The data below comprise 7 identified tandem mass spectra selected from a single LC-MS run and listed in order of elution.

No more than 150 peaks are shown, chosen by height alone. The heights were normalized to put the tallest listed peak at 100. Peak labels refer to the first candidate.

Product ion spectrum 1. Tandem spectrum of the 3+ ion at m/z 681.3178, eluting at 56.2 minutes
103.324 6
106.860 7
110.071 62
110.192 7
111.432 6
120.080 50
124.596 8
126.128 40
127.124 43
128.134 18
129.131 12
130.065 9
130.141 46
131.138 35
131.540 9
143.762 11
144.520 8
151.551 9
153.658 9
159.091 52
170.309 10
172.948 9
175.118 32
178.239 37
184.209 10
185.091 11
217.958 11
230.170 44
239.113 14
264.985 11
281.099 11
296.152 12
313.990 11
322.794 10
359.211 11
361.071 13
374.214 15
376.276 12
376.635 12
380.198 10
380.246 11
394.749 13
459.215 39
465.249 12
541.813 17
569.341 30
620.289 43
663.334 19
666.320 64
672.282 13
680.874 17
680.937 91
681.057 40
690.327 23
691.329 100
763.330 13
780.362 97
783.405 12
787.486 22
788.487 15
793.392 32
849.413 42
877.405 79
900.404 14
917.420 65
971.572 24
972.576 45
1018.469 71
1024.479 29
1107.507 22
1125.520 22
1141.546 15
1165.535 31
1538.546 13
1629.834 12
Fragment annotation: 691.329 b_4, 780.362 y_6, 877.405 b_5, 1018.469 y_8, 917.420 y_7, 666.320 y_5, 110.071 Imm-H, 159.091 Imm-W, 120.080 Imm-F, 130.141 reporter ion, 230.170 whole tag, 127.124 reporter ion, 620.289 b_3, 849.413 a_5, 126.128 reporter ion, 459.215 y_7^2, 131.138 reporter ion, 175.118 y_1, 1165.535 y_9, 1024.479 b_6, 1125.520 b_7, 1107.507 b_7-H2O, 663.334 a_4, 128.134 reporter ion, 374.214 y_3, 239.113 internal TH, 763.330 y_6-NH3, 129.131 reporter ion, 359.211 b_1
Ranking:
#1 (+229.16)-ETC(+57.02)AWFTHNYEQAR | high
Molecular formula: C87[13C]4H129N24[15N]O27S; Mass error: +0.0 ppm; Share of listed intensity explained: 62%; From protein: GDP-L-fucose synthase (GFUS, A0ABI7VUK0); Organism: Felis catus

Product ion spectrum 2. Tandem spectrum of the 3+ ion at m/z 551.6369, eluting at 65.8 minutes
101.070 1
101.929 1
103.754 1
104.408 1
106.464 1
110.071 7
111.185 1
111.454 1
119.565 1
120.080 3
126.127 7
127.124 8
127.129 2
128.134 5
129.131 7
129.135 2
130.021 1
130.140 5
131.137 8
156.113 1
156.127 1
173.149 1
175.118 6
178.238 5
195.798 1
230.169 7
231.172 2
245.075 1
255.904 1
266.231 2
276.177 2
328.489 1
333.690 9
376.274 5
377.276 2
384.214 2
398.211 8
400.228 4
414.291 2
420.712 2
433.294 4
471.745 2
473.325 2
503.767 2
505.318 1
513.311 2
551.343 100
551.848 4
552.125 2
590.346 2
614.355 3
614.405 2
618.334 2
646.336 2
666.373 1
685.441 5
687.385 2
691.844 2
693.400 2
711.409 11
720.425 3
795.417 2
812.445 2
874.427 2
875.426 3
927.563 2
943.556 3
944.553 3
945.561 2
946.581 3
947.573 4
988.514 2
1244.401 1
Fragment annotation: 711.409 y_6, 333.690 b_4^2, 131.137 reporter ion, 398.211 b_5^2, 127.124 reporter ion, 230.169 whole tag, 110.071 Imm-H, 129.131 reporter ion, 126.127 reporter ion, 175.118 y_1, 128.134 reporter ion, 130.140 reporter ion, 400.228 y_3, 614.355 y_5, 120.080 Imm-F, 471.745 b_6^2, 513.311 y_4, 795.417 b_5, 693.400 y_6-H2O, 618.334 b_9-H2O^2, 231.172 whole tag isotope, 414.291 b_2, 127.129 reporter ion, 276.177 b_3^2, 129.135 reporter ion, 666.373 b_4, 245.075 internal DE, 101.070 Imm-Q
Ranking:
#1 (+229.16)-LAHDEFPTLPQR | high
Molecular formula: C72[13C]4H118N19[15N]O21; Mass error: +0.2 ppm; Share of listed intensity explained: 39%; From protein: Spectrin alpha, erythrocytic 1 (SPTA1, A0ABI7X200); Organism: Felis catus

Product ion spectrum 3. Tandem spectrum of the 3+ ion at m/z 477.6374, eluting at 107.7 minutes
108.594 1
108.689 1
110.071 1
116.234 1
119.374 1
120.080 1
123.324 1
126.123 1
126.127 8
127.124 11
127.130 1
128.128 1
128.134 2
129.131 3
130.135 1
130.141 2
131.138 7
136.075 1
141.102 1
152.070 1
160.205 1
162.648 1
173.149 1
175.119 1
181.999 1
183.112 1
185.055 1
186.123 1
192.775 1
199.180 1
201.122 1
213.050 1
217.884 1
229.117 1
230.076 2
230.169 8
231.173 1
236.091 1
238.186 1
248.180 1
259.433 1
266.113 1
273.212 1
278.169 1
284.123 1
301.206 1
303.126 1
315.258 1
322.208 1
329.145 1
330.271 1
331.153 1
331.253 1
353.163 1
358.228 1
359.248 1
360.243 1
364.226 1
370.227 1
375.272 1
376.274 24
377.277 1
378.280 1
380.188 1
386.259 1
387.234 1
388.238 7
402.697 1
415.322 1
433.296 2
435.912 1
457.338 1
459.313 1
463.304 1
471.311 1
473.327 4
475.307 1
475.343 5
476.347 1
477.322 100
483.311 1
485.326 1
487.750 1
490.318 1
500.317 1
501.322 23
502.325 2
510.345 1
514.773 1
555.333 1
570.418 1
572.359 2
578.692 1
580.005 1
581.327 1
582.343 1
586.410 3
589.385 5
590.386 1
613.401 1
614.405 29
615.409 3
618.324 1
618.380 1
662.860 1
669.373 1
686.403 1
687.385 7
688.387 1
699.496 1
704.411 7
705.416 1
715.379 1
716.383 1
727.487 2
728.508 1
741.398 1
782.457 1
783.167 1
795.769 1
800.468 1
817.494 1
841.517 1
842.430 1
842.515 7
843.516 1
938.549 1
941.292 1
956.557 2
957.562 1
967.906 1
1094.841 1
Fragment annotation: 614.405 b_4, 376.274 y_1, 501.322 b_3, 127.124 reporter ion, 126.127 reporter ion, 230.169 whole tag, 131.138 reporter ion, 704.411 y_4, 687.385 y_4-NH3, 388.238 b_2, 842.515 b_6, 475.343 y_2, 589.385 y_3, 473.327 a_3, 615.409 b_4 isotope, 586.410 a_4, 129.131 reporter ion, 956.557 b_7, 727.487 b_5, 130.141 reporter ion, 502.325 b_3 isotope, 128.134 reporter ion, 572.359 y_3-NH3, 230.076 internal DN, 483.311 b_3-H2O, 800.468 y_5-NH3, 229.117 internal ID, 301.206 b_1, 377.277 y_1 isotope, 590.386 y_3 isotope, 843.516 b_6 isotope, 705.416 y_4 isotope, 273.212 a_1, 817.494 y_5, 359.248 y_1-NH3, 688.387 y_4-NH3 isotope, 699.496 a_5, 127.130 reporter ion, 370.227 b_2-H2O, 686.403 y_4-H2O, 360.243 a_2, 231.173 whole tag isotope, 126.123 reporter ion, 957.562 b_7 isotope, 130.135 reporter ion, 378.280 y_1 2nd isotope, 329.145 internal DNV, 476.347 y_2 isotope, 201.122 internal SL, 183.112 internal SL-H2O, 938.549 b_7-H2O, 128.128 reporter ion
Ranking:
#1 (+229.16)-ASLLIDNVK(+229.16) | high
Molecular formula: C59[13C]8H117N13[15N]2O18; Mass error: -0.4 ppm; Share of listed intensity explained: 58%; From protein: Long-chain-fatty-acid--CoA ligase (ACSL5, A0ABI7W132); Organism: Felis catus

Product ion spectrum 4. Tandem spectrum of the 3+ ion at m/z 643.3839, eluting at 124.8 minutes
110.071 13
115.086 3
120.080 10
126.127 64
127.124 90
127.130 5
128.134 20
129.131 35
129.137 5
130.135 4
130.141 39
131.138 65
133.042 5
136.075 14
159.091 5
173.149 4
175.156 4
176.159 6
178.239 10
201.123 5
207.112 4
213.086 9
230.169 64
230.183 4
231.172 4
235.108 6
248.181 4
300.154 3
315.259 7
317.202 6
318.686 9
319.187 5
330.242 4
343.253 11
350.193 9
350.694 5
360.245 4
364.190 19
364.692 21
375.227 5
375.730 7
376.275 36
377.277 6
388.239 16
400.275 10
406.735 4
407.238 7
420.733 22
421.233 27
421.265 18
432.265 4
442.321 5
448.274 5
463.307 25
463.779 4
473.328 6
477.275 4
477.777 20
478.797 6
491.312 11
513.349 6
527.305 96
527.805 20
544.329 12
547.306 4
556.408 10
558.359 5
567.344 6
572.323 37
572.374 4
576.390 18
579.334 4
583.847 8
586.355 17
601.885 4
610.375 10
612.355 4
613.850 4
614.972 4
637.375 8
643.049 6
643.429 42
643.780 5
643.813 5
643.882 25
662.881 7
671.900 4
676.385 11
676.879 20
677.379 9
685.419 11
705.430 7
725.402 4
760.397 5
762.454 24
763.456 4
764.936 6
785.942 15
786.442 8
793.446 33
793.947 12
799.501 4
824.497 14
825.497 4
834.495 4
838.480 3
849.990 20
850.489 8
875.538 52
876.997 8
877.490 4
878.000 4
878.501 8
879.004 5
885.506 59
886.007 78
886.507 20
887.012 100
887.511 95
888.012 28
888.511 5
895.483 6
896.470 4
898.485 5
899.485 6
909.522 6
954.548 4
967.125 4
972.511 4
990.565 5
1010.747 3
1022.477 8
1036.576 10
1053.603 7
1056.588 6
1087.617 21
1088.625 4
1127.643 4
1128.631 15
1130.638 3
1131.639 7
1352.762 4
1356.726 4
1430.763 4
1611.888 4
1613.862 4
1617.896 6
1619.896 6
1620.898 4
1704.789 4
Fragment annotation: 527.305 b_7^2, 127.124 reporter ion, 131.138 reporter ion, 126.127 reporter ion, 230.169 whole tag, 875.538 y_6, 130.141 reporter ion, 376.275 y_1, 129.131 reporter ion, 793.446 y_12^2, 463.307 y_2, 762.454 y_5, 1087.617 y_8, 527.805 b_7^2 isotope, 676.879 b_10^2, 128.134 reporter ion, 576.390 y_3, 421.265 b_5^2, 586.355 b_3, 824.497 b_5-NH3, 793.947 y_12^2 isotope, 343.253 b_1, 685.419 b_4, 1036.576 b_7-NH3, 400.275 b_2, 677.379 b_10^2 isotope, 583.847 b_8^2, 637.375 precursor-H2O^3, 315.259 a_1, 1053.603 b_7, 705.430 y_4, 377.277 y_1 isotope, 764.936 y_11^2, 990.565 y_7, 129.137 reporter ion, 127.130 reporter ion, 558.359 a_3, 159.091 Imm-W, 1088.625 y_8 isotope, 825.497 b_5-NH3 isotope, 612.355 b_9^2, 613.850 y_9-NH3^2, 1352.762 b_10, 231.172 whole tag isotope, 671.900 y_10^2, 130.135 reporter ion, 763.456 y_5 isotope, 300.154 internal LGE
Ranking:
#1 (+229.16)-LGWVRPDLGELSK(+229.16) | high
Molecular formula: C83[13C]8H148N20[15N]2O23; Mass error: +0.1 ppm; Share of listed intensity explained: 45%; From protein: NADH dehydrogenase [ubiquinone] 1 alpha subcomplex subunit 8 (NDUFA8, A0ABI7XNX8); Organism: Felis catus

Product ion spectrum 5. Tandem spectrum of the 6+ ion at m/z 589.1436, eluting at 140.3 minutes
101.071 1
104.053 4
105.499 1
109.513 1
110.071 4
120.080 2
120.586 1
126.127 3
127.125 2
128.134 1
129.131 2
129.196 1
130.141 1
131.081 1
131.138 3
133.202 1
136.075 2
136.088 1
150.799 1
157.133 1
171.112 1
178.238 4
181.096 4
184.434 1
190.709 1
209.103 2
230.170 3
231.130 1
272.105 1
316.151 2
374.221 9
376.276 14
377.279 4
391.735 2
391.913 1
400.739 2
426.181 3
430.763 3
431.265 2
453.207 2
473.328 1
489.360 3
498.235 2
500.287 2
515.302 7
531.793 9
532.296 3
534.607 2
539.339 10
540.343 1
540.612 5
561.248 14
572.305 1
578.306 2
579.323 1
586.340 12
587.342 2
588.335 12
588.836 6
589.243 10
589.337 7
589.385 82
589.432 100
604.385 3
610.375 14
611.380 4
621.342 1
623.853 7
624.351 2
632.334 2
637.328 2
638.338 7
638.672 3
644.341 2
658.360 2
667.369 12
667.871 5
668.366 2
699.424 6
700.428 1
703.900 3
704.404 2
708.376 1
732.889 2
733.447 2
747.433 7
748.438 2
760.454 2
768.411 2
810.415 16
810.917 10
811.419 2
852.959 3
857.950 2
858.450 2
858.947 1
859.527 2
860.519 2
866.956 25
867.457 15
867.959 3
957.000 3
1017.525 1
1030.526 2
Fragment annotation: 810.415 y_13-NH3^2, 610.375 y_3, 376.276 y_1, 667.369 y_10^2, 586.340 b_4, 810.917 y_13-NH3^2 isotope, 539.339 y_2, 374.221 y_4^2, 531.793 y_7^2, 623.853 y_9^2, 747.433 y_4, 515.302 b_3, 699.424 b_5, 667.871 y_10^2 isotope, 110.071 Imm-H, 104.053 Imm-M, 611.380 y_3 isotope, 377.279 y_1 isotope, 532.296 y_7^2 isotope, 430.763 y_5^2, 131.138 reporter ion, 230.170 whole tag, 126.127 reporter ion, 127.125 reporter ion, 748.438 y_4 isotope, 136.075 Imm-Y, 209.103 internal AH, 453.207 internal SDLH, 811.419 y_13-NH3^2 2nd isotope, 129.131 reporter ion, 658.360 y_10-H2O^2, 587.342 b_4 isotope, 860.519 y_5, 624.351 y_9^2 isotope, 431.265 y_5^2 isotope, 732.889 y_11^2, 316.151 internal LSD, 768.411 y_12^2, 700.428 b_5 isotope, 540.343 y_2 isotope, 579.323 y_8-H2O^2, 171.112 internal AV, 128.134 reporter ion, 101.071 Imm-Q, 130.141 reporter ion
Ranking:
#1 (+229.16)-VADALTQAVAHM(+15.99)DDLPTAMSALSDLHAYK(+229.16) | fairly high
Molecular formula: C148[13C]8H251N37[15N]2O49S2; Mass error: +5.1 ppm; Share of listed intensity explained: 35%

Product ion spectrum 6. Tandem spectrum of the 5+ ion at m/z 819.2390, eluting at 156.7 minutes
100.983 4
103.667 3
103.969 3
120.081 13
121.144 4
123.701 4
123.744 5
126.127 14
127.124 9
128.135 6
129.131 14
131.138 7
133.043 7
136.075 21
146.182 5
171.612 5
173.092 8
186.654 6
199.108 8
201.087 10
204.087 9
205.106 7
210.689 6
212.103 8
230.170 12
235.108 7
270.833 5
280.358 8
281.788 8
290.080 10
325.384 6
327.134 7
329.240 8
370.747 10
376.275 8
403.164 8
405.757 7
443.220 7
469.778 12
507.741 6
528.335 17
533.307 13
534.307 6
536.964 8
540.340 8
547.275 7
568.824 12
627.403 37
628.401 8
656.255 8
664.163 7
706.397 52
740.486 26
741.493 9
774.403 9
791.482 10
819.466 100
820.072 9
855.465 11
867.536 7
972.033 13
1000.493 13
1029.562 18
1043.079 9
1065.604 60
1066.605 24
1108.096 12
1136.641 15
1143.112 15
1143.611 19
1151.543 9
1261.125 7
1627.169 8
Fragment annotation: 1065.604 y_9, 627.403 b_5, 740.486 b_6, 1066.605 y_9 isotope, 1143.611 b_18^2 isotope, 1029.562 b_8, 528.335 b_4, 1143.112 b_18^2, 1136.641 y_10, 126.127 reporter ion, 129.131 reporter ion, 533.307 y_9^2, 972.033 b_14^2, 568.824 y_10^2, 230.170 whole tag, 855.465 y_7, 127.124 reporter ion, 774.403 y_15-H2O^2, 741.493 b_6 isotope, 1043.079 b_16^2, 628.401 b_5 isotope, 329.240 b_1, 403.164 internal LC(+57.02)E, 131.138 reporter ion, 133.043 Imm-C(cam), 128.135 reporter ion
Ranking:
#1 (+229.16)-VAAGVLC(+57.02)ELAQDK(+229.16)EAAEAIEAEGATAPLTELLHSR | fairly high
Molecular formula: C171[13C]8H297N45[15N]2O59S; Mass error: -0.7 ppm; Share of listed intensity explained: 45%; From protein: Catenin beta 1 (CTNNB1, A0ABI7WMP4); Organism: Felis catus

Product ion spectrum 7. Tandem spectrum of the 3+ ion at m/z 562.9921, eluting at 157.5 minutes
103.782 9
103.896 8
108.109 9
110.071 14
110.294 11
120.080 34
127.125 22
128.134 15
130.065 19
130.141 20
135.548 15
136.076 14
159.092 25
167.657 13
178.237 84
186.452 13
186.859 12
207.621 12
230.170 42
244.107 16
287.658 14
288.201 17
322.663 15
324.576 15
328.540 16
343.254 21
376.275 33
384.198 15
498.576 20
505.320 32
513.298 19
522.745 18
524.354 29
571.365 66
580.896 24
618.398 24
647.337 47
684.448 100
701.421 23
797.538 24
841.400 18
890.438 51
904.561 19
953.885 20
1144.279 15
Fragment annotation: 684.448 b_4, 571.365 b_3, 890.438 y_7, 647.337 y_5, 230.170 whole tag, 159.092 Imm-W, 797.538 b_5, 127.125 reporter ion, 343.254 b_1, 130.141 reporter ion, 288.201 y_2, 128.134 reporter ion
Ranking:
#1 (+229.16)-LVELLGWTEELR | high
Molecular formula: C75[13C]4H128N17[15N]O22; Mass error: -0.6 ppm; Share of listed intensity explained: 41%; From protein: Deacetylase sirtuin-type domain-containing protein (SIRT3, A0ABI7W4V8); Organism: Felis catus

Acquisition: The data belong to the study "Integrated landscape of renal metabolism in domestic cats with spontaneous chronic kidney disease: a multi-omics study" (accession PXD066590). Species: Felis catus. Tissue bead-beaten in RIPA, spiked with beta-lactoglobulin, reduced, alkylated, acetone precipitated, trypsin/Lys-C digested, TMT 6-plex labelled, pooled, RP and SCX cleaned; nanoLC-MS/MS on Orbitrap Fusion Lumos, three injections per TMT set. Recorded for this sample: material: kidney medulla. Proteins were digested with trypsin. The mass spectrometer used for acquisition was Orbitrap Fusion Lumos.